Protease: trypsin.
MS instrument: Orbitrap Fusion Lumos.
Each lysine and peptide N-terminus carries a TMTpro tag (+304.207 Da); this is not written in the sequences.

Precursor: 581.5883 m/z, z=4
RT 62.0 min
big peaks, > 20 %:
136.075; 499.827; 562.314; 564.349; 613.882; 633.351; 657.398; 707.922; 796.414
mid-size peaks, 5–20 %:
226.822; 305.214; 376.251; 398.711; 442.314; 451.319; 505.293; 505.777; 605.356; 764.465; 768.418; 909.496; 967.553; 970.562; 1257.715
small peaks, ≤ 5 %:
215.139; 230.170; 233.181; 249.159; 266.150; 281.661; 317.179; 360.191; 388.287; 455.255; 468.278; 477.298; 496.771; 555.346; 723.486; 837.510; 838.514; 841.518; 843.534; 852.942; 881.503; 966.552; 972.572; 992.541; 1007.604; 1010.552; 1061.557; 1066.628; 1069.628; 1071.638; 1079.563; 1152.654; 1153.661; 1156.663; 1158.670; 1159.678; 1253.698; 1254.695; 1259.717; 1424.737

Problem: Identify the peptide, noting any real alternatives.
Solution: AEGAYLTSVEDKK
Estimated confidence: very strong

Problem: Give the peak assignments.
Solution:
b4	633.351
b5	796.414
y4(2+)	564.349
immonium Y	136.075
y7(2+)	707.922
y6(2+)	657.398
b3	562.314
y3(2+)	499.827
y5(2+)	613.882
y1	451.319
y2(2+)	442.314
a4	605.356
a5	768.418
b6	909.496
cleaved tag	305.214
b1	376.251
b2	505.293
y8(2+)	764.465
y4-18(2+)	555.346
b8-18	1079.563
int. LT	215.139
a6	881.503
b7-18	992.541
b7	1010.552
a2	477.298

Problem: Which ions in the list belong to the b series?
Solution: b1, b2, b3, b4, b5, b6 and b7.